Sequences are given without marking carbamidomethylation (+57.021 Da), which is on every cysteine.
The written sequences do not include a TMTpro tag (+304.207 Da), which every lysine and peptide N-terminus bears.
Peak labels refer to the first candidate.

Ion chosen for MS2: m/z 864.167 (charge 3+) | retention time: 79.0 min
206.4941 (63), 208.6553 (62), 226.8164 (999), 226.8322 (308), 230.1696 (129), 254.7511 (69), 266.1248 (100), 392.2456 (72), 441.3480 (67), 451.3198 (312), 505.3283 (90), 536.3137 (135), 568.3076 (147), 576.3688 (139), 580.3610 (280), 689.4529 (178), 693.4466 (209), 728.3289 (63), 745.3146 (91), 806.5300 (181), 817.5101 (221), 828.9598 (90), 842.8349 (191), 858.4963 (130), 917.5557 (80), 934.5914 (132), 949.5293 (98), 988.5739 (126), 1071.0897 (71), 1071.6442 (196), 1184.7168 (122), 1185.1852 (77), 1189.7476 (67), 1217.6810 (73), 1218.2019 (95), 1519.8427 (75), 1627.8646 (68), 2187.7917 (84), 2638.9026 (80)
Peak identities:
m/z 451.3198: y1
m/z 580.3610: y2
m/z 817.5101: b5
m/z 693.4466: y3
m/z 1071.6442: y6
m/z 842.8349: precursor-CH4SO+++
m/z 806.5300: y4
m/z 689.4529: b4
m/z 576.3688: b3
m/z 934.5914: y5
m/z 858.4963: precursor-NH3+++
m/z 988.5739: b7
m/z 1184.7168: y7
m/z 266.1248: internal HQ
m/z 949.5293: b15++
m/z 828.9598: b13++
m/z 505.3283: b2
m/z 917.5557: y5-NH3
m/z 1519.8427: b12
m/z 392.2456: b1
Peptide candidates:
* SIALQGNM(+15.99)ATVIHQLIEK (confidence 99%)
Modified residues: oxidation on M8 | Molecular formula: C102[13C]14H198N26[15N]4O33S | Calculated mass: 2589.4809 Da | Explained intensity: 52% | Backbone bonds with an ion: 13 of 17 | From protein: Urocanate hydratase (hutU, Q6MJM2) | Position in protein: 234-251 | Organism: Bdellovibrio bacteriovorus | Order taken from the database: G6-N7, M8-V11

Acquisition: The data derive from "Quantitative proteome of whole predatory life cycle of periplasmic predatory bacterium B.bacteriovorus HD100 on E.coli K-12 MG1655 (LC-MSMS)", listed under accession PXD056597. This sample is of Bdellovibrio bacteriovorus HD100 origin. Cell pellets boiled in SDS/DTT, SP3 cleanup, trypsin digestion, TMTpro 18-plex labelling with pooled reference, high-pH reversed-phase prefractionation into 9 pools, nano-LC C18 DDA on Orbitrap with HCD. Experimental condition: strain: HD100 and K-12 MG1655; material: cell pellet; genotype: wild type; medium: Ca/HEPES buffer. Proteins were digested with trypsin. What were the spectra measured on? Orbitrap Fusion Lumos.